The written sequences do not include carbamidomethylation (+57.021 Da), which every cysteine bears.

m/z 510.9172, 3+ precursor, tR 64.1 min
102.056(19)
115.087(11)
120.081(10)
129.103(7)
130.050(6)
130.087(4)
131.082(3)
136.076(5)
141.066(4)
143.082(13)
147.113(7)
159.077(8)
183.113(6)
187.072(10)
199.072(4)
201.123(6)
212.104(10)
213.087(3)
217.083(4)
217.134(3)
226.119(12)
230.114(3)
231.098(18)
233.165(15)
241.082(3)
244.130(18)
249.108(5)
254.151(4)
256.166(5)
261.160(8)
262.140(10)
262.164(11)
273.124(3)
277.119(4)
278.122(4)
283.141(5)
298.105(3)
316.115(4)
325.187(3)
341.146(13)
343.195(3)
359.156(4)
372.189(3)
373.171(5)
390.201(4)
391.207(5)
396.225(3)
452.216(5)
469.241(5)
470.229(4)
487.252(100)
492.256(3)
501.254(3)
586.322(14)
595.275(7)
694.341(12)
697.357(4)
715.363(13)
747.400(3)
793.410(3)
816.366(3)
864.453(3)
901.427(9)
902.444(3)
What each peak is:
mz,ion
147.11,y1
262.14,y2
390.20,y3
487.25,y4
244.13,y4^2
586.32,y5
715.36,y6
901.43,y8
143.08,b2
256.17,b3
343.20,b4
129.10,y1-H2O
130.09,y1-NH3
372.19,y3-H2O
373.17,y3-NH3
469.24,y4-H2O
470.23,y4-NH3
697.36,y6-H2O
325.19,b4-H2O
396.23,b5-H2O
115.09,a2
131.08,internal SA-CO
141.07,internal SA-H2O
159.08,internal SA
183.11,internal LS-H2O
187.07,internal EG
199.07,internal SE-H2O
201.12,internal LS
217.08,internal SE
226.12,internal PQ
298.11,internal EGE-H2O
316.12,internal EGE
341.15,internal PQD
102.06,imm(E)
Best match: AALSASEGEEVPQDK
Chance of being right: 99%
Modifications: none
Chemical formula: C63H103N17O27
Theoretical neutral mass: 1529.7209 Da
Matched intensity: 66%
Organism: Homo sapiens
Measured neutral mass: 1529.730 Da

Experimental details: The sample under study is from Homo sapiens. Sample details: material: colorectal tissue, microdissected cells (FFPE); clinical group: normal mucosa. The enzyme used for digestion was trypsin. The spectra were recorded with HCD fragmentation.